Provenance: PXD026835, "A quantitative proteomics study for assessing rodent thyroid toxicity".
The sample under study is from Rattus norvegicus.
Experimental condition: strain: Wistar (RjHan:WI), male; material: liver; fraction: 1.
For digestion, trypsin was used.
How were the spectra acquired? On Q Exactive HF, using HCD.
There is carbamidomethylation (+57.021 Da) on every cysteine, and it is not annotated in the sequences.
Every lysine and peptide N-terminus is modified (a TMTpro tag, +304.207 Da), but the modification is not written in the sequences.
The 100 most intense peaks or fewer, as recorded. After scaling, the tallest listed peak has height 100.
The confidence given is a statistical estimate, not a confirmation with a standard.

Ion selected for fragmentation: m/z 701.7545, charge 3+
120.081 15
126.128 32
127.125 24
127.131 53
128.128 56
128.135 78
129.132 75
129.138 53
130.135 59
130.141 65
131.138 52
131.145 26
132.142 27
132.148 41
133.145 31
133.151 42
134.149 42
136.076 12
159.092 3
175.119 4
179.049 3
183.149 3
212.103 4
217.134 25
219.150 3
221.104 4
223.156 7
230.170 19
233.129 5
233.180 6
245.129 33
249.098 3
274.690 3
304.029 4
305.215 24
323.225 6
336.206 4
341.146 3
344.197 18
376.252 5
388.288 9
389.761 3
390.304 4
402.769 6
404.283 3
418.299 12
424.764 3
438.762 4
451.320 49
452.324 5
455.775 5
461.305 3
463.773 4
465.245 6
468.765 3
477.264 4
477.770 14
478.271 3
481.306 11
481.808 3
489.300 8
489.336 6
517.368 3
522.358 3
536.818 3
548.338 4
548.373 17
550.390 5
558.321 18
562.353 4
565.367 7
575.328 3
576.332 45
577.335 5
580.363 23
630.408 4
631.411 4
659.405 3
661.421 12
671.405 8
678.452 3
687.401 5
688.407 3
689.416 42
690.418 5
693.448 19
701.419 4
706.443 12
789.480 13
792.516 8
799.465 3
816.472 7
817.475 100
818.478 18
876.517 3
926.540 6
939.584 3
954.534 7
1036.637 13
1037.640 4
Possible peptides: {"PSSIQHIPFVIEK": 0.99}
Calculated mass: 2102.2385 Da
Mass error: +1.5 ppm
Bond coverage: 11 of 12
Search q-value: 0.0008
Protein match: 2-hydroxyacyl-CoA lyase 1 (Hacl1, Q8CHM7)
Location: 144-156
Species: Rattus norvegicus
Residues the ladder does not order: P1-S2
Interpreted peaks: 120.08 imm F, 126.13 reporter, 127.13 reporter, 127.13 reporter, 128.13 reporter, 128.14 reporter, 129.13 reporter, 129.14 reporter, 130.14 reporter, 130.14 reporter, 131.14 reporter, 131.15 reporter, 132.14 reporter, 132.15 reporter, 133.15 reporter, 133.15 reporter, 134.15 reporter, 217.13 internal-PF-CO, 245.13 internal-PF, 305.22 whole tag, 344.20 internal-PFV, 451.32 y1+, 452.32 y1+ iso1, 461.31 a2+, 468.77 b6-H2O++, 477.77 b6++, 478.27 b6++ iso1, 489.30 b2+, 548.34 a3+, 558.32 b3-H2O+, 562.35 y2-H2O+, 576.33 b3+, 577.34 b3+ iso1, 580.36 y2+, 661.42 a4+, 671.41 b4-H2O+, 689.42 b4+, 690.42 b4+ iso1, 693.45 y3+, 789.48 a5+, 792.52 y4+, 799.47 b5-H2O+, 817.48 b5+, 818.48 b5+ iso1, 926.54 a6+, 939.58 y5+, 954.53 b6+, 1036.64 y6+, 1037.64 y6+ iso1